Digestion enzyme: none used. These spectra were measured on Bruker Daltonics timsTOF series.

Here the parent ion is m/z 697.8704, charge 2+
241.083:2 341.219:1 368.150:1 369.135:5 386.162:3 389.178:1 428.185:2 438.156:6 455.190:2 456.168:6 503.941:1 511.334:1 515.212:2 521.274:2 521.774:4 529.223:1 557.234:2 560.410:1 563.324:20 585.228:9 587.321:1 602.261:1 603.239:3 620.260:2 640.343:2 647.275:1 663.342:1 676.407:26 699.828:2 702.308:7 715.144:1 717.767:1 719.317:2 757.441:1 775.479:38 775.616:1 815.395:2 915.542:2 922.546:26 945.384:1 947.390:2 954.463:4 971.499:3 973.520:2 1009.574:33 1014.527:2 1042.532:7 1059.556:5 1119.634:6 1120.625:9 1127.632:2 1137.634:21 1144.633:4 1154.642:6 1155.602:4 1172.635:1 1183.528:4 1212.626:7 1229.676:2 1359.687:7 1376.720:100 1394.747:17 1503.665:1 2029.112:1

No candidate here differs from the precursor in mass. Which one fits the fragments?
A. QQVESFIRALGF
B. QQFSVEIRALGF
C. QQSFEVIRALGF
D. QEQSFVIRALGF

It is D, QEQSFVIRALGF. Matching b and y ions: 6 for A, 6 for B, 8 for C and 12 for D.

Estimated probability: 0.99
Ion assignments:
y5	563.324
y6	676.407
y7	775.479
y8	922.546
y9	1009.574
y10	1137.634
b3	386.162
b5	620.260
b6	719.317
b9	1059.556
b10	1172.635
b11	1229.676
y10-H2O	1119.634
y10-NH3	1120.625
b2-NH3	241.083
b3-H2O	368.150
b3-NH3	369.135
b4-H2O	455.190
b4-NH3	456.168
b5-H2O	602.261
b5-NH3	603.239
b6-NH3	702.308
b7-NH3	815.395
b8-NH3	971.499
b9-NH3	1042.532
b9-H2O 2+	521.274
b9-NH3 2+	521.774
b10-H2O	1154.642
b10-NH3	1155.602
b11-NH3	1212.626
a10	1144.633
precursor	1394.747